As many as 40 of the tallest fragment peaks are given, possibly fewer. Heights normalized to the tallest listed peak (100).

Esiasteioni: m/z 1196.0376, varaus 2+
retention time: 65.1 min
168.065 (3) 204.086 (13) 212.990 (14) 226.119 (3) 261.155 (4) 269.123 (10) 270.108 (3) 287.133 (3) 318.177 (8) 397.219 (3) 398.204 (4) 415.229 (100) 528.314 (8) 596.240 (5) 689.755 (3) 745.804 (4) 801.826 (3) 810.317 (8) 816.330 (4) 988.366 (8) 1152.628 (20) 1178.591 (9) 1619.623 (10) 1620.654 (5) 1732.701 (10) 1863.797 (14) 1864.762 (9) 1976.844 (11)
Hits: {"AQGSDHGYGDMSGNLEIMIPGNK": "90%"}
Calculated mass: 2390.0631 Da; Precursor error: -1.0 ppm; Neutral mass: 2390.061 Da
Ions assigned: 261.16 [y2]; 269.12 [internal PGN]; 318.18 [y3]; 397.22 [y4-H2O]; 398.20 [y4-NH3]; 415.23 [y4]; 528.31 [y5]; 596.24 [b6]; 745.80 [b15^2+]; 810.32 [b16^2+]; 816.33 [b8]; 988.37 [b10]; 1619.62 [b16]; 1732.70 [b17]; 1863.80 [b18]; 1976.84 [b19]

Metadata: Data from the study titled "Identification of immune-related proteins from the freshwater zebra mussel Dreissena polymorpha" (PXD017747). Source organism: Dreissena polymorpha. Protease for the digest: trypsin. MS used: Q Exactive HF.